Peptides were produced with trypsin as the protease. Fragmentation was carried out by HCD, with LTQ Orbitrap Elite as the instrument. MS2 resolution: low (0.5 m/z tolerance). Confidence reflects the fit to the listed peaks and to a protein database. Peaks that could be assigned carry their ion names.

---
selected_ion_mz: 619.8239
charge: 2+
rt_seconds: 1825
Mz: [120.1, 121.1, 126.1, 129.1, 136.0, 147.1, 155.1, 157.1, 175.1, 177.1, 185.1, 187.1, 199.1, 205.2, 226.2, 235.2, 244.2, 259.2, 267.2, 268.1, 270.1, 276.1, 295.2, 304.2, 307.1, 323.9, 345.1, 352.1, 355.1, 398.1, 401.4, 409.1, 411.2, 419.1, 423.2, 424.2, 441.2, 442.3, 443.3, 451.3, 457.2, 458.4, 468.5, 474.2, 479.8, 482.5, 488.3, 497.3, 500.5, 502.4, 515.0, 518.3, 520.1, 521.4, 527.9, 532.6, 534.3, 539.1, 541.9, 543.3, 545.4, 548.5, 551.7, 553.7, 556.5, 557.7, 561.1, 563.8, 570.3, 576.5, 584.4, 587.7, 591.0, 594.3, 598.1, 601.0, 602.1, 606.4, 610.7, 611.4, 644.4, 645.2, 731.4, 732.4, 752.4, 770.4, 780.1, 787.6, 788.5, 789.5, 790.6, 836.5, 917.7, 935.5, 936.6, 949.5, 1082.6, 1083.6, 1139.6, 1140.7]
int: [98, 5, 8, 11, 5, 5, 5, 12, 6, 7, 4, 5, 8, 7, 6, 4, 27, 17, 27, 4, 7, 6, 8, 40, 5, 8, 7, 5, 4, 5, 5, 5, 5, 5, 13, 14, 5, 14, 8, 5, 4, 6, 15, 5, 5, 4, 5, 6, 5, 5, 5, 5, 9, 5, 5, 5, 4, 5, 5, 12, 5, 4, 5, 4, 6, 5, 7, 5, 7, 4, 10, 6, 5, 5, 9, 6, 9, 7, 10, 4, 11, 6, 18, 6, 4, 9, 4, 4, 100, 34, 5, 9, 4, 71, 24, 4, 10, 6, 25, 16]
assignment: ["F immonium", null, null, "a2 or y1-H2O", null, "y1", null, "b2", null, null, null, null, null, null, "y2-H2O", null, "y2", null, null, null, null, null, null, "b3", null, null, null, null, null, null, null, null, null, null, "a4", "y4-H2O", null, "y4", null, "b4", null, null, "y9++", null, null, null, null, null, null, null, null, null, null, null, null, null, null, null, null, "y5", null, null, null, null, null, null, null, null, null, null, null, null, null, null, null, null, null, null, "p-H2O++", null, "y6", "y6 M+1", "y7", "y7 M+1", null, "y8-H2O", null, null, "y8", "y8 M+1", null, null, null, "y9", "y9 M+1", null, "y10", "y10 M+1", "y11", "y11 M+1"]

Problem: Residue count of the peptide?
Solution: 12 amino acid residues.

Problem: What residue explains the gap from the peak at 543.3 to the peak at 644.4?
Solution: Difference 101.1, in line with threonine (T) (residue mass 101.0).

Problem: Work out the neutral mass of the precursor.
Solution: Using (m/z − 1.00728) × 2, the mass is 1237.633 Da.

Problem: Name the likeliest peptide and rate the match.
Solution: VGFFGSTTPTPK
Confidence: near certain

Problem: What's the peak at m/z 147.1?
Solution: You are looking at y1 at m/z 147.1, which corresponds to the last residue (K), charge 1+.

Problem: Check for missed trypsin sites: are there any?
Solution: Zero.

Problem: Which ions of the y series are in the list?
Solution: y1, y2, y4, y5, y6, y7, y8, y9, y10 and y11.

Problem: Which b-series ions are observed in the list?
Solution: b2, b3 and b4.